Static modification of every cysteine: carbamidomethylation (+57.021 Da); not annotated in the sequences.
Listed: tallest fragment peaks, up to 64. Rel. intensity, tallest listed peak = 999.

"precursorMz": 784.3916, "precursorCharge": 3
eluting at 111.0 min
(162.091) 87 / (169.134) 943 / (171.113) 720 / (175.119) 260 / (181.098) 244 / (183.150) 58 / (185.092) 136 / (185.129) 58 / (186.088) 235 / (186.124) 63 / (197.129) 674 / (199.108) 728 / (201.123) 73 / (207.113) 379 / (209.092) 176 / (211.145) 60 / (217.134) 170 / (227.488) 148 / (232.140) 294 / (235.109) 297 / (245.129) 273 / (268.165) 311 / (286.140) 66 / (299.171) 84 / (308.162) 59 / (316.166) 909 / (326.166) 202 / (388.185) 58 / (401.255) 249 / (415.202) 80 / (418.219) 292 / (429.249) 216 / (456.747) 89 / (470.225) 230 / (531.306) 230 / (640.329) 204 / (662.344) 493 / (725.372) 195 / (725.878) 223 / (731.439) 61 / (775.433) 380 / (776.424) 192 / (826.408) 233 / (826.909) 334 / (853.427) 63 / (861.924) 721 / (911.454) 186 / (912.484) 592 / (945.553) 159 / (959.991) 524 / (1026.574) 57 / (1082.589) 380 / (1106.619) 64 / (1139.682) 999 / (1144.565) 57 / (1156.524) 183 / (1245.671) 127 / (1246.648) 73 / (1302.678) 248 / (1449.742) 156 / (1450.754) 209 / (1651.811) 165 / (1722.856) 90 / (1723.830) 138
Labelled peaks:
861.924,y15^2+
912.484,y7
959.991,y17^2+
662.344,y5
775.433,y6
1082.589,y9
207.113,a2
826.909,y14^2+ 13C
268.165,internal-PVA
235.109,b2
232.140,y2
418.219,y3
175.119,y1
1302.678,y11
826.408,y14^2+
470.225,internal-PVASD
531.306,y4
725.878,y12^2+ 13C
1450.754,y12 13C
725.372,y12^2+
911.454,y16^2+
1651.811,y14
1449.742,y12
1245.671,y10
1722.856,y15
456.747,y7^2+
415.202,b4-H2O
286.140,internal-SPT
853.427,y15-NH3^2+
Suggested sequence: FSPTPVASDFGYGLHLMLWGR
Estimated confidence: secure
Lower-ranked matches: none found
PTMs: none
Precursor mass error: -1.7 ppm
Matched intensity: 47%
Backbone bonds with an ion: 16 of 20
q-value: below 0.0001
Source protein: Uncharacterized protein (MXAN_3953, Q1D5E0)
Measured neutral mass: 2350.153 Da
Order taken from the database: F1-S2, P3-T4, S8-D9, G13-L14

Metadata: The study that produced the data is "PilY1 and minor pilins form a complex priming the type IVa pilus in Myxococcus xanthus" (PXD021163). The sample derives from Myxococcus xanthus DK 1622. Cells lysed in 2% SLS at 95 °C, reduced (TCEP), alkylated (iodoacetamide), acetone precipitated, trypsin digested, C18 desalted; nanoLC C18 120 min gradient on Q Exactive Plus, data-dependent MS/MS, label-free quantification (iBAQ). Recorded for this sample: strain: DK1622 derivative. Cleaved with trypsin.